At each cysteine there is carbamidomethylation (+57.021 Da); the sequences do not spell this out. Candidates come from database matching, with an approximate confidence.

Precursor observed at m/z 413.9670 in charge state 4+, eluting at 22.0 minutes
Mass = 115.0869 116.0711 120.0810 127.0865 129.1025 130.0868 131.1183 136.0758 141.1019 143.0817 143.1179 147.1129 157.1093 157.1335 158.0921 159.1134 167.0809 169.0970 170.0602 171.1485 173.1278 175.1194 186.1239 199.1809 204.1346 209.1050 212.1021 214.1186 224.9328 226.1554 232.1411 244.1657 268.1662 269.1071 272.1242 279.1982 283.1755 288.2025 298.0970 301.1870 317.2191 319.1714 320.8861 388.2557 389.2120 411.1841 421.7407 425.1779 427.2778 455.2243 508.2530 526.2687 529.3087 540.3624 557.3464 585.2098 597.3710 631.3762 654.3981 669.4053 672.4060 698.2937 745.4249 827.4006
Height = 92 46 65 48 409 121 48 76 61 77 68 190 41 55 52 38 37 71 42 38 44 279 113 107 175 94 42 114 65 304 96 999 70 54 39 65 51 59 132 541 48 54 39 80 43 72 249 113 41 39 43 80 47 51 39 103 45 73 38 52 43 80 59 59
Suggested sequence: ILCHATDPNDKAIGK
Reliability: 99%
Other candidates: none
Molecular formula: C70H117N21O23S; Monoisotopic mass: 1651.8352 Da; Intensity explained: 25%; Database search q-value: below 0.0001; Protein match: ABC transporter substrate-binding protein (OGH68_27020, A0ABY6IFP2); Location: 415-429; Species: Streptomyces peucetius; Observed mass: 1651.839 Da; Order taken from the database: I1-D7, D10-K11
Annotation: 129.1025 [y1-H2O] | 421.7407 [y8++] | 147.1129 [y1] | 204.1346 [y2] | 130.0868 [y1-NH3] | 186.1239 [y2-H2O] | 199.1809 [a2] | 388.2557 [y4] | 631.3762 [y6] | 745.4249 [y7] | 317.2191 [y3] | 159.1134 [y3++]

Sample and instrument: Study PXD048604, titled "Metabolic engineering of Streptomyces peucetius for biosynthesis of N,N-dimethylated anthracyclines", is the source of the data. Sample origin: Streptomyces peucetius subsp. caesius. Proteolysis: trypsin. Instrument used: Q Exactive HF. Fragmentation used: HCD.